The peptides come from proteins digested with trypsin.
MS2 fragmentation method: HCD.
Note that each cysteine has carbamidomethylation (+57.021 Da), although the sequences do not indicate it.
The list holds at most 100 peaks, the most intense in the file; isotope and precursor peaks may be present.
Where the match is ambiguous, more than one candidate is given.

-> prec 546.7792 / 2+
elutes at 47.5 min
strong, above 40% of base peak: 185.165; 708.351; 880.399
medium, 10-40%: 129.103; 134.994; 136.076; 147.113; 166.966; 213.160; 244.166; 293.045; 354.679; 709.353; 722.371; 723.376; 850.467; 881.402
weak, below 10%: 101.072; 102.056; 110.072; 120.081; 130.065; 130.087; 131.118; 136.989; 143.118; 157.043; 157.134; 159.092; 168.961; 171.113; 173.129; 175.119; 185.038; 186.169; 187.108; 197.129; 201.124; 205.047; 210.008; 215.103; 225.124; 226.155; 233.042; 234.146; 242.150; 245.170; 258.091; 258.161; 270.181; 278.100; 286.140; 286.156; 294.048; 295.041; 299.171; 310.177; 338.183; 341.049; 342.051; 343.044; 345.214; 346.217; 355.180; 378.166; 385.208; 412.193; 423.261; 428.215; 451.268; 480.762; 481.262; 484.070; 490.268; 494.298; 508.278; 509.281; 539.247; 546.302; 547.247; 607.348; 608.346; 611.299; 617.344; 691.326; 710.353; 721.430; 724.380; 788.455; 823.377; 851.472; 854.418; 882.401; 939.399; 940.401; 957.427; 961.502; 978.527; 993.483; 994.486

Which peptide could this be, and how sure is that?
VLGDPCLYR
Match probability: 0.99

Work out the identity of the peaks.
708.351: y5; 185.165: a2; 880.399: y7; 709.353: y5+i; 213.160: b2; 881.402: y7+i; 136.076: imm. Y; 354.679: y5^2; 175.119: y1; 993.483: y8; 286.140: internal LGD; 710.353: y5+2i; 186.169: a2+i; 994.486: y8+i; 823.377: y6; 355.180: y5^2+i; 611.299: y4; 691.326: y5-NH3; 882.401: y7+2i; 171.113: internal LG; 338.183: y2; 385.208: b4; 270.181: b3; 451.268: y3; 258.091: internal PC; 143.118: internal LG-CO; 412.193: y6^2